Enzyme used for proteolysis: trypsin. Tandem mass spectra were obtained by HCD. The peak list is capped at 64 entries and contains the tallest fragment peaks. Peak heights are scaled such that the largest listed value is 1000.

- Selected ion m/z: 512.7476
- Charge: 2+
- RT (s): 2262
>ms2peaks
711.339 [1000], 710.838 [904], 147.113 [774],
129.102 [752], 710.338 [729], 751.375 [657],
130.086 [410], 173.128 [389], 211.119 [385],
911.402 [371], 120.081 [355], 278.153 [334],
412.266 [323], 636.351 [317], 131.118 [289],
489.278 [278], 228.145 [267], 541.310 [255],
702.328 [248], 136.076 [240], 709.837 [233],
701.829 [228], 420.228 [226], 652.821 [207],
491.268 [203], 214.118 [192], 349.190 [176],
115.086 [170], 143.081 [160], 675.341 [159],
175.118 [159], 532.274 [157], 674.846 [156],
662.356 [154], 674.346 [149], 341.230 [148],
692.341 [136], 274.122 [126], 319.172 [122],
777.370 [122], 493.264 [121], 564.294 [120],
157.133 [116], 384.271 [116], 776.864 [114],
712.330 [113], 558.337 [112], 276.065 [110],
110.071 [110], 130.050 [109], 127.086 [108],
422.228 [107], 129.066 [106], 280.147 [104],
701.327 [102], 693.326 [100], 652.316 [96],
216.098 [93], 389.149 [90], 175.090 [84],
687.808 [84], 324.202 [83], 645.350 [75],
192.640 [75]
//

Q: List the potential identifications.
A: {"LC(+57.02)DFGISGR": 0.99}

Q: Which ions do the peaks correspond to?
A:
751.375,y7
911.402,y8
120.081,immonium F
636.351,y6
489.278,y5
175.118,y1
274.122,b2
319.172,y3
389.149,b3

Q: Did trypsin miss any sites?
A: No.

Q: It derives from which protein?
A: Dual specificity mitogen-activated protein kinase kinase 7 (MAP2K7, O14733, Homo sapiens), residues 259 to 267; the same sequence is also encoded elsewhere (other genes: 1).